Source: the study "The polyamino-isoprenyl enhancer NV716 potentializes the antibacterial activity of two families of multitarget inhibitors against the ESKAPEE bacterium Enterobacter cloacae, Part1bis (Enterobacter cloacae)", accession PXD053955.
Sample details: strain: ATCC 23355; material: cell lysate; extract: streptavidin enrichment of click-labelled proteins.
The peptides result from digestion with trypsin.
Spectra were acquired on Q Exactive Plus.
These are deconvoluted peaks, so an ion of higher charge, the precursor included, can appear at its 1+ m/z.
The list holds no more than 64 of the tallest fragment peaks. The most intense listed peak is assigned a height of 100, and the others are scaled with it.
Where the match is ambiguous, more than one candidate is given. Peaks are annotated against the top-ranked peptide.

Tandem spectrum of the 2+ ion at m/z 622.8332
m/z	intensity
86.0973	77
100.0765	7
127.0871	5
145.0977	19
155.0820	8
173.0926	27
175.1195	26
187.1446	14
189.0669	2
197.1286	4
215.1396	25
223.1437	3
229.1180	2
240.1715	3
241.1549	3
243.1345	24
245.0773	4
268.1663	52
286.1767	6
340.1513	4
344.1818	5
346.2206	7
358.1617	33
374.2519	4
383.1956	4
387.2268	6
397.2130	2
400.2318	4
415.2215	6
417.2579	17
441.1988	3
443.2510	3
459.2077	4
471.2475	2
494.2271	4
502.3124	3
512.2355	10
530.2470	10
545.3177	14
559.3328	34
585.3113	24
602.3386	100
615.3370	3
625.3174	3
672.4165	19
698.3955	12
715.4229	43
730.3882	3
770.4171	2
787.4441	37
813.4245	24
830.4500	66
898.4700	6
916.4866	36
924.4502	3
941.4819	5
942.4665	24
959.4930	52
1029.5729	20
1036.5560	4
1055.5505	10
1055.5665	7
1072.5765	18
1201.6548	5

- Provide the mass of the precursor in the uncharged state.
  1243.652 Da, obtained as 2 × (m/z − 1.00728).

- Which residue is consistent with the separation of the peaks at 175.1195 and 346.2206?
  Spacing 171.1011 -> lysine (K) with carbamylation, residue mass 171.1008.

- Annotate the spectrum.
  175.1195 is y(1), 346.2206 is y(2), 417.2579 is y(3), 545.3177 is y(4), 602.3386 is y(5), 715.4229 is y(6), 830.4500 is y(7), 959.4930 is y(8), 1072.5765 is y(9), 173.0926 is b(2), 286.1767 is b(3), 415.2215 is b(4), 530.2470 is b(5), 400.2318 is y(3)-NH3, 585.3113 is y(5)-NH3, 698.3955 is y(6)-NH3, 813.4245 is y(7)-NH3, 941.4819 is y(8)-H2O, 942.4665 is y(8)-NH3, 471.2475 is y(8)-H2O++, 1055.5505 is y(9)-NH3, 155.0820 is b(2)-H2O, 268.1663 is b(3)-H2O, 397.2130 is b(4)-H2O, 512.2355 is b(5)-H2O, 625.3174 is b(6)-H2O, 145.0977 is a(2), 387.2268 is a(4), 187.1446 is int. TL-CO, 197.1286 is int. TL-H2O, 215.1396 is int. TL, 229.1180 is int. DL, 243.1345 is int. LE, 245.0773 is int. ED, 340.1513 is int. LED-H2O, 344.1818 is int. TLE, 358.1617 is int. LED, 459.2077 is int. TLED, 86.0973 is Imm-L/I

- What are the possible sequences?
  ATLEDLGQAK[Carbamyl]R, probability 90%

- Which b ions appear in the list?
  b2, b3, b4 and b5.

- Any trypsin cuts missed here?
  None were missed.

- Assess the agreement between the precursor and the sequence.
  The deviation from the calculated m/z of 622.8333 is -0.2 ppm.